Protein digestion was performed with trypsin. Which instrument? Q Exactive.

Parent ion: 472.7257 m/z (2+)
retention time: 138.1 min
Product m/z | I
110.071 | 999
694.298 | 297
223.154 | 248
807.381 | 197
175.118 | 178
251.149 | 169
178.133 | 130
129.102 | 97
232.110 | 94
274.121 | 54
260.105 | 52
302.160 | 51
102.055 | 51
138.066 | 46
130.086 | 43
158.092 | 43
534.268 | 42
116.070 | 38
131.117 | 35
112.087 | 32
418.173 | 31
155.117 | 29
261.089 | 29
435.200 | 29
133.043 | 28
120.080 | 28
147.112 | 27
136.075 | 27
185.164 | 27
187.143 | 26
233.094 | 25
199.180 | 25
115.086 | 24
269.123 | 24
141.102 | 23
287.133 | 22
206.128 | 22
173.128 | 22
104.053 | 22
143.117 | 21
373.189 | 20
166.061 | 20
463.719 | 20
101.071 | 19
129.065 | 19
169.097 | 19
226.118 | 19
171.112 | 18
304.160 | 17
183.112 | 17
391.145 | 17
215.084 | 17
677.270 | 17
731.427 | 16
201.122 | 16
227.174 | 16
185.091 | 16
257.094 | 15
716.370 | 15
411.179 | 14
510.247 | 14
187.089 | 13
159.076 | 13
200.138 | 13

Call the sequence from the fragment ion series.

The precursor at m/z 472.7257, charge 2+, has a neutral mass of 943.437 Da.

y series read C-terminus first; origin at water plus a proton (19.018):
y1 175.118: +156.100 = R
y2 304.160: +129.042 = E
y3 435.200: +131.040 = M
y4 534.268: +99.068 = V
y5 694.298: +160.030 = C(+57.02)
y6 807.381: +113.083 = L/I
The last y ion falls 137.06 short of MH+, which corresponds to H

b series from the N-terminal end, starting value H+ (1.007):
b2 251.149: +250.142 = maybe H + L/I; order not shown
b3 411.179: +160.030 = C(+57.02)
b4 510.247: +99.068 = V
Subtract the last b ion from the whole peptide (MH+, less water): 416.19 = a gap that this step does not resolve

Matched to HLC(cam)VMER, 943.437 Da calc. Telling L from I takes more than these masses.

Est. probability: 0.99
Annotated peaks:
ion	m/z
imm. E	102.055
imm. M	104.053
imm. H	110.071
imm. R-NH3	112.087
imm. C(cam)	133.043
y1-NH3+	158.092
y1+	175.118
a2+	223.154
int. C(cam)V-CO	232.110
int. ME-CO	233.094
b2+	251.149
int. C(cam)V	260.105
int. ME	261.089
int. LC(cam)	274.121
y2-NH3+	287.133
y2+	304.160
int. LC(cam)V	373.189
int. C(cam)VM	391.145
b3+	411.179
y3-NH3+	418.173
y3+	435.200
precursor-H2O++	463.719
b4+	510.247
y4+	534.268
y5-NH3+	677.270
y5+	694.298
y6+	807.381